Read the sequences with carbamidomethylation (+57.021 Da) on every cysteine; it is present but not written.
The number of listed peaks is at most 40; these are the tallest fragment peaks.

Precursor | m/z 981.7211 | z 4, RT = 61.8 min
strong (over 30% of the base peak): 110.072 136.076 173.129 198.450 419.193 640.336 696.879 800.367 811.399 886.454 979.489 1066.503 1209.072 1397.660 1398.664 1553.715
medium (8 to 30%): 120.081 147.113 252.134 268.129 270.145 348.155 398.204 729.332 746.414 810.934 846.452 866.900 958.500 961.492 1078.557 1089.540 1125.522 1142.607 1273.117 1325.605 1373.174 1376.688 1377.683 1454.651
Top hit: PSYAPPPTPAPATQMPSTPGFVGYNPYSHLAYNNYR
Est. probability: 90%
Modifications: none
Protein: SWI/SNF-related matrix-associated actin-dependent regulator of chromatin subfamily E member 1 (SMARCE1, Q969G3)
Organism: Homo sapiens
Observed mass: 3922.855 Da
What each peak is: 110.072 = imm(H), 120.081 = imm(F), 136.076 = imm(Y), 252.134 = int TPA-H2O, 270.145 = int TPA, 348.155 = b_3, 398.204 = int PATQ, 419.193 = b_4, 729.332 = y_5, 800.367 = y_6, 811.399 = b_8, 979.489 = b_10, 1066.503 = y_18^2, 1209.072 = y_21^2, 1376.688 = b_14, 1377.683 = b_14 isotope, 1397.660 = y_11, 1398.664 = y_11 isotope

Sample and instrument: This sample is of Homo sapiens origin. Conditions of this sample: strain: HEK293; material: cells; fraction: 09. Enzyme used for proteolysis: trypsin. Note that fragmentation was by HCD.